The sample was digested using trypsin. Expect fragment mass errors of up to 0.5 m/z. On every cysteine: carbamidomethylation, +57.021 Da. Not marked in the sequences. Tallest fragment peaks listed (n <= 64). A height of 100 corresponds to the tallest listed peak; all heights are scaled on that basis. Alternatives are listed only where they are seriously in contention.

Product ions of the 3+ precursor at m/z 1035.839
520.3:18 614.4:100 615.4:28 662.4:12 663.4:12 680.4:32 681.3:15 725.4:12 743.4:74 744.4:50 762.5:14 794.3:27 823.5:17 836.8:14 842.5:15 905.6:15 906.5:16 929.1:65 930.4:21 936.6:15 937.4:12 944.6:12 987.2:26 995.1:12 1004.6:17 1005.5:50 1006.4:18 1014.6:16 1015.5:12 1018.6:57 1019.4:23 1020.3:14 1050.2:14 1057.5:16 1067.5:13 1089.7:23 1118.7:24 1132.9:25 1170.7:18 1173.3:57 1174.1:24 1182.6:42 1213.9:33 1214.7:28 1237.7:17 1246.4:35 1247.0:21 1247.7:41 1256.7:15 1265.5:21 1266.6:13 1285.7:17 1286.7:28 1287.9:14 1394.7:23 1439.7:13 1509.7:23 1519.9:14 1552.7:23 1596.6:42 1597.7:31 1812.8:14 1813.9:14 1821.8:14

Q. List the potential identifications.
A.
1. EQFQFPQNNLCITSIDIQSVEPVDQR | 0.99

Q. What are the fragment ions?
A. [(614.4, "y5"), (743.4, "y6"), (842.5, "y7"), (929.1, "y8"), (1057.5, "y9"), (1170.7, "y10"), (1285.7, "y11"), (794.3, "y14++"), (930.4, "y16++"), (987.2, "y17++"), (1213.9, "y21++"), (680.4, "b5"), (905.6, "b7"), (1519.9, "b12"), (1132.9, "b19++"), (1247.0, "b21++"), (725.4, "y6-H2O"), (662.4, "b5-H2O"), (1173.3, "b20-H2O++"), (1237.7, "b21-H2O++"), (615.4, "y5 13C"), (681.3, "b5 13C")]

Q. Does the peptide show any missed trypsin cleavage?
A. None were missed.

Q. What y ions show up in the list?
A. y5, y6, y7, y8, y9, y10, y11, y14, y16, y17 and y21.

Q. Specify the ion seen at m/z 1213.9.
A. m/z 1213.9, ion y21++, the last 21 residues (PQNNLCITSIDIQSVEPVDQR), charge 2+.